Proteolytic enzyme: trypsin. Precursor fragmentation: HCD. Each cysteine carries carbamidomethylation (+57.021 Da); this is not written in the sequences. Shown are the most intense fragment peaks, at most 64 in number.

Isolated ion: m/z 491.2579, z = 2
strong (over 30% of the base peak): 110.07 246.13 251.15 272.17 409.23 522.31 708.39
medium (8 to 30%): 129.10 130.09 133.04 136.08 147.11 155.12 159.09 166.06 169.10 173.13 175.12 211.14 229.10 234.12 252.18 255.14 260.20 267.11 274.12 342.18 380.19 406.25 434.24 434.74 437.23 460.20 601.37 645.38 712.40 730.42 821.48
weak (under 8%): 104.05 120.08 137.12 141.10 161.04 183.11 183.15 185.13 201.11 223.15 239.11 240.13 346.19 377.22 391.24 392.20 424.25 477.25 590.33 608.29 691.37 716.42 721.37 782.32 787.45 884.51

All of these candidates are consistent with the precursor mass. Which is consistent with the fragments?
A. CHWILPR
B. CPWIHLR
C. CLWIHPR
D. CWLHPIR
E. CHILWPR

CLWIHPR, choice C.

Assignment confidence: very strong
Annotation:
y1: 175.12
y2: 272.17
y3: 409.23
y4: 522.31
y5: 708.39
y6: 821.48
b2: 274.12
b3: 460.20
y2-NH3: 255.14
y3-NH3: 392.20
y5-NH3: 691.37
y5-NH3²⁺: 346.19
a1: 133.04
a2: 246.13
internal-WIH: 437.23
immonium H: 110.07
immonium W: 159.09
Probable co-eluting peptide: IHEPIMLK (2+, m/z 490.78): y1 147.11, b2 251.15, y2 260.20, b3 380.19, y3 391.24, b4 477.25, b5 590.33, y5 601.37, b6 721.37, y6 730.42